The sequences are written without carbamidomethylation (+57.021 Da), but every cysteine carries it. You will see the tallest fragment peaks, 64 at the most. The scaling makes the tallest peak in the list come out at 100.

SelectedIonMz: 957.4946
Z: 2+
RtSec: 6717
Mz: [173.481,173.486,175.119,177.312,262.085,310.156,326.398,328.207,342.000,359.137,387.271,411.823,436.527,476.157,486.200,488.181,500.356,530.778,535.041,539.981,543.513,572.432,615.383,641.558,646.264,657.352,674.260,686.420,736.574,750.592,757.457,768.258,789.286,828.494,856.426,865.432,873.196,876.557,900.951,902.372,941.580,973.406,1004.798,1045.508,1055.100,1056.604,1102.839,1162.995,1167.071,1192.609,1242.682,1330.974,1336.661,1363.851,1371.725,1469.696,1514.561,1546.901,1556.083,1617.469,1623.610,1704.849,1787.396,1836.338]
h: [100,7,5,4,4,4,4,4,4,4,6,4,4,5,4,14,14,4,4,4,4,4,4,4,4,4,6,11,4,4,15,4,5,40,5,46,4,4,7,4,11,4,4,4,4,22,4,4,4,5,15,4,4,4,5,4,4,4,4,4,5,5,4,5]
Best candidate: LAPTCEWDIAAADIIVR (99%)
Modified residues: only the fixed ones
Chemical formula: C85H136N22O26S
Calculated mass: 1912.9717 Da
Explained intensity: 46%
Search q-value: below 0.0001
Interpreted peaks: y15(2+) (865.432); y8 (828.494); y10 (1056.604); y7 (757.457); y11 (1242.682); y4 (500.356); int PTCE (488.181); y9 (941.580); y6 (686.420); y16(2+) (900.951); int PTCEW (674.260); y3 (387.271); y15-H2O(2+) (856.426); int PTCEWD (789.286); int CEW (476.157); y12 (1371.725); y1 (175.119); b8 (973.406); int PTC (359.137); y5 (615.383)

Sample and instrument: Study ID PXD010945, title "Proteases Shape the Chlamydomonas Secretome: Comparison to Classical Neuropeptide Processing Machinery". The sample under study is from Chlamydomonas reinhardtii. Experimental condition: material: soluble secretome of mating gametes; extract: SDS-PAGE gel slice, tryptic digest. Proteins were proteolysed with trypsin. Data were collected with HCD fragmentation on Orbitrap Fusion.